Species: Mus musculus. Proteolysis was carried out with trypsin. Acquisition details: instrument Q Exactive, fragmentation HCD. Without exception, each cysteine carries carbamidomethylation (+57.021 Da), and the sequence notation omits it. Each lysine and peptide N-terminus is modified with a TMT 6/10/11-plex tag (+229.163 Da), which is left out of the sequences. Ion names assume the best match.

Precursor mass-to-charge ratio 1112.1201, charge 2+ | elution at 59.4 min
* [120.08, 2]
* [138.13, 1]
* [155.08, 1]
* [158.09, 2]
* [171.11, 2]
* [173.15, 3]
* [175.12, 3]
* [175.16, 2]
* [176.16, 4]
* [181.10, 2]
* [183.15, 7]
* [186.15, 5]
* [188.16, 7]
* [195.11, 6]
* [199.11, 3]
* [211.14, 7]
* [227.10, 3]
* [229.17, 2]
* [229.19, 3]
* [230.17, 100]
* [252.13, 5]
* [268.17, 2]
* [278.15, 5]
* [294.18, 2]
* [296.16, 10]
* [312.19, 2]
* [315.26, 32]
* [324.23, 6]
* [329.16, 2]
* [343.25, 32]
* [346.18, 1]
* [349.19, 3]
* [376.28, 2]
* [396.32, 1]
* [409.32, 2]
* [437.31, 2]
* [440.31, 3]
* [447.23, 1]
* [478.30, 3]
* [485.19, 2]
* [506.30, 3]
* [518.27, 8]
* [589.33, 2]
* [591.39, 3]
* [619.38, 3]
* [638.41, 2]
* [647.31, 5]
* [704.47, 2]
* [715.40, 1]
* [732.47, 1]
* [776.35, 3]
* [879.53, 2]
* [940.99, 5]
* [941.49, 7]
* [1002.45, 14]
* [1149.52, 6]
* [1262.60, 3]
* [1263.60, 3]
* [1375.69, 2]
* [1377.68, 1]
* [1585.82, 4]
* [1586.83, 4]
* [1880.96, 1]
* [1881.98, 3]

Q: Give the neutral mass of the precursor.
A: The m/z less the proton mass (1.00728), all multiplied by 2, is 2222.226 Da.

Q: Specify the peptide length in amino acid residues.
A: Peptide length = 18 residues.

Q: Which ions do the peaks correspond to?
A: 175.12: y1; 346.18: y3; 447.23: y4; 518.27: y5; 647.31: y6; 776.35: y7; 1002.45: y9; 1149.52: y10; 1262.60: y11; 1375.69: y12; 1585.82: y14; 1880.96: y17; 940.99: y17++; 343.25: b1; 440.31: b2; 638.41: b4; 158.09: y1-NH3; 329.16: y3-NH3; 315.26: a1; 278.15: int(PPT-H2O); 294.18: int(TPL-H2O); 296.16: int(PPT); 312.19: int(TPL); 324.23: int(PLL); 437.31: int(PLLL); 485.19: int(PEEE); 506.30: int(PPTPL); 619.38: int(PPTPLL); 120.08: F immonium; 230.17: intact tag; 941.49: y17++ isotope; 1263.60: y11 isotope; 1586.83: y14 isotope

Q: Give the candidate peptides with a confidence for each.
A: LPPTPLLLFPEEEATNGR
Confidence: very strong, 99%

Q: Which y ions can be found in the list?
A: y1, y3, y4, y5, y6, y7, y9, y10, y11, y12, y14 and y17.